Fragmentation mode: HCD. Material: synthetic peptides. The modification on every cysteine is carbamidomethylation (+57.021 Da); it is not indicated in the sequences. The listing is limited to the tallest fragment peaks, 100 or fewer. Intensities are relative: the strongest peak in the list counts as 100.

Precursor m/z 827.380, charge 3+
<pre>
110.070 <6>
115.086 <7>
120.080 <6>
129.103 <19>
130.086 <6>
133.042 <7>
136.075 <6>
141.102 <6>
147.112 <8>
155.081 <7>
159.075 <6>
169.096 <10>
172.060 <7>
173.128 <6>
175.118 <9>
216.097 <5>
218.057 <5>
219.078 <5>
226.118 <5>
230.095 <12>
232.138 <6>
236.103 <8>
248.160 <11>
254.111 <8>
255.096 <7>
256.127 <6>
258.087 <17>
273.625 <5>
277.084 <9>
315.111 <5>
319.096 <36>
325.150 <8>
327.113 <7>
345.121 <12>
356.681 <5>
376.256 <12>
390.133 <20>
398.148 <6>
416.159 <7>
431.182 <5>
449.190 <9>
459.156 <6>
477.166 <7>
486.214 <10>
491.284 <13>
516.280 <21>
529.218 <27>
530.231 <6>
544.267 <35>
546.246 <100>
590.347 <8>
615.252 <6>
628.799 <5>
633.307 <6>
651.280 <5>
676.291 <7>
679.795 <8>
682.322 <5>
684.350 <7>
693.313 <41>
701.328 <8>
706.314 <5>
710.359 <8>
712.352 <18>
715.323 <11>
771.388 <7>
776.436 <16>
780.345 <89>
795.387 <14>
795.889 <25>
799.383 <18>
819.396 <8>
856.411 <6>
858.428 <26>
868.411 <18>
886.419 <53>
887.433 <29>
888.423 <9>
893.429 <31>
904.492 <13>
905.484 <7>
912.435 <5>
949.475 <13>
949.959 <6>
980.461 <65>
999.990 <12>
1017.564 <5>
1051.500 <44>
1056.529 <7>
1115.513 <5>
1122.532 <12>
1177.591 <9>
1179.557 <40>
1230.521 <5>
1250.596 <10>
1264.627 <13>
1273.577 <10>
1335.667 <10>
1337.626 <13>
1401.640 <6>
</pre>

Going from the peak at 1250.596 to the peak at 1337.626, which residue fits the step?
Observed difference: 87.030. Matching residue: serine (S). Residue mass: 87.032.

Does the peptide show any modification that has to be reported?
No, there is none to report.

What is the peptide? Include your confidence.
GRGCLPASSPCSAGAASLSFPGCGR
Match confidence: 0.99

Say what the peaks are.
175.118 = y1; 232.138 = y2; 449.190 = y4; 546.246 = y5; 273.625 = y5^2; 693.313 = y6; 780.345 = y7; 893.429 = y8; 980.461 = y9; 1051.500 = y10; 1122.532 = y11; 1179.557 = y12; 1250.596 = y13; 1337.626 = y14; 431.182 = b4; 216.097 = b4^2; 544.267 = b5; 712.352 = b7; 356.681 = b7^2; 799.383 = b8; 886.419 = b9; 1230.521 = b12; 651.280 = b13^2; 679.795 = b14^2; 715.323 = b15^2; 529.218 = y5-17; 676.291 = y6-17; 868.411 = b9-18; 706.314 = b15-18^2; 771.388 = a8; 858.428 = a9; 141.102 = int. PA-28; 155.081 = int. PG; 159.075 = int. AS; 169.096 = int. PA; 218.057 = int. GC; 256.127 = int. PAS; 315.111 = int. PGC; 327.113 = int. SPC-18; 345.121 = int. SPC; 416.159 = int. PCSA; 120.080 = imm. F; 133.042 = imm. C(cam)

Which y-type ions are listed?
y1, y2, y4, y5, y6, y7, y8, y9, y10, y11, y12, y13 and y14.